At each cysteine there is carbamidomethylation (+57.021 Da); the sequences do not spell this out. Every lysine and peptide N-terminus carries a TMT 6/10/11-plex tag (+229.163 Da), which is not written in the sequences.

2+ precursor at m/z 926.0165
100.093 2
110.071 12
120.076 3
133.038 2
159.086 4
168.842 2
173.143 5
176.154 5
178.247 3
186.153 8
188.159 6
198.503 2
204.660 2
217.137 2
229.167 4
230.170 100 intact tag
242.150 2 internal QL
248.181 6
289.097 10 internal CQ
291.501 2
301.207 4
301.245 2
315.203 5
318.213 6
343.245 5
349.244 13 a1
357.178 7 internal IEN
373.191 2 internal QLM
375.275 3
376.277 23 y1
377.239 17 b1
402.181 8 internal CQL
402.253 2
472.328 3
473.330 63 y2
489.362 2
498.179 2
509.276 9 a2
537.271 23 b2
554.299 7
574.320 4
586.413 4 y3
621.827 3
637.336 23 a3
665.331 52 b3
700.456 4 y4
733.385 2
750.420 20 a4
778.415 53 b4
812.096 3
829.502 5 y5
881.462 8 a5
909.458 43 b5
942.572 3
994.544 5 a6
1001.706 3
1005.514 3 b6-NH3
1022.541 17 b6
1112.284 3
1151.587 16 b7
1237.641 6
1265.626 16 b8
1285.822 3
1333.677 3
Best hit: FCQLMIENLPK
Estimated confidence: 0.99
Close rivals: nothing close
Precursor error: -0.8 ppm
Matched intensity: 79%
Protein match: Exocyst complex component 6 (EXOC6, Q8TAG9)
Position in protein: 177-187
Organism: Homo sapiens
Observed mass: 1850.018 Da
Order taken from the database: none

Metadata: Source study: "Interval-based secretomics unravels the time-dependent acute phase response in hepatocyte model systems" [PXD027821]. Biological source: Homo sapiens. Sample details: material: secretome (cell culture supernatant). Proteins were cut into peptides with trypsin. Spectra from Q Exactive.